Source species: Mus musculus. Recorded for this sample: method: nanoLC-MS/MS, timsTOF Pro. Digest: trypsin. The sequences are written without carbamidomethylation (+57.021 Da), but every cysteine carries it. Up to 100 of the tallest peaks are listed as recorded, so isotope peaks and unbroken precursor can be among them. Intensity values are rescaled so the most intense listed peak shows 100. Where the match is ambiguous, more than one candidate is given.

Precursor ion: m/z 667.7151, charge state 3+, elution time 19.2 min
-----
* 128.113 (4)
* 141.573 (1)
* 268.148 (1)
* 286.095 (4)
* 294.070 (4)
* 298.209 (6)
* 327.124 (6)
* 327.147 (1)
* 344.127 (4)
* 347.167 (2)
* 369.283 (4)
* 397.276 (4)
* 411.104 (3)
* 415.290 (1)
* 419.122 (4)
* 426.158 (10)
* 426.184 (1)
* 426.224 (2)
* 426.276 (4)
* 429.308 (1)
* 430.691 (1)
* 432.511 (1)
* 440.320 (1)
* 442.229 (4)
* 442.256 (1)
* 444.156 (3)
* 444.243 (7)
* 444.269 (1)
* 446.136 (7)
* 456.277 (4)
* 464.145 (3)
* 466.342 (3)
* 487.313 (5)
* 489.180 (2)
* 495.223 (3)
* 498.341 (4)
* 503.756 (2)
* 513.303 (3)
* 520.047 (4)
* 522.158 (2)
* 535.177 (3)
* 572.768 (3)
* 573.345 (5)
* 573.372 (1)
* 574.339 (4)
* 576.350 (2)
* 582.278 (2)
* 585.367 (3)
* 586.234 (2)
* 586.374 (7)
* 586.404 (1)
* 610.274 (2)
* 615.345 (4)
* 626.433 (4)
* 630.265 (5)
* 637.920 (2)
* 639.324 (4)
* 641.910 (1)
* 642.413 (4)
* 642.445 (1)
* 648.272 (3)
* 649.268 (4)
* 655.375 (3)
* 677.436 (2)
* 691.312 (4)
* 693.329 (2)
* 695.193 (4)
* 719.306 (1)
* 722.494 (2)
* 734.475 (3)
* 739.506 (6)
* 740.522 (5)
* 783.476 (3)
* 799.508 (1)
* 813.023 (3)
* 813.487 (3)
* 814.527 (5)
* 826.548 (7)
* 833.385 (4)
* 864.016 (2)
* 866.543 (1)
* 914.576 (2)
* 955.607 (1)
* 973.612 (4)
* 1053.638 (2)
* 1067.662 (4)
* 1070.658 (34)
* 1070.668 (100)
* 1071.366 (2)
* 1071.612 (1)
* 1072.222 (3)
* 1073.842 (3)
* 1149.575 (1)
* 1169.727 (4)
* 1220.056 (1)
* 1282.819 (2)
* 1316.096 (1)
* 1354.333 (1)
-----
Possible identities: {"DCTSALALVPFSIKPLLR": "high"}
Chemical formula: C91H153N23O25S
Calculated monoisotopic mass: 2000.1129 Da
Bonds covered: 12 of 17
Taxon: Mus musculus
Order not fixed by the main ion series: D1-T3, P15-R18
What each peak is:
298.209: int. LAL
397.276: int. LALV
446.136: b_4-H2O
464.145: b_4
487.313: y_8++
498.341: y_4
535.177: b_5
585.367: y_10++
626.433: y_5
630.265: b_6-H2O
641.910: y_11++
648.272: b_6
677.436: y_12++
719.306: b_7
722.494: y_6-NH3
739.506: y_6
813.023: y_15++
826.548: y_7
955.607: y_8-H2O
973.612: y_8
1053.638: y_9-NH3
1070.668: y_9
1169.727: y_10
1282.819: y_11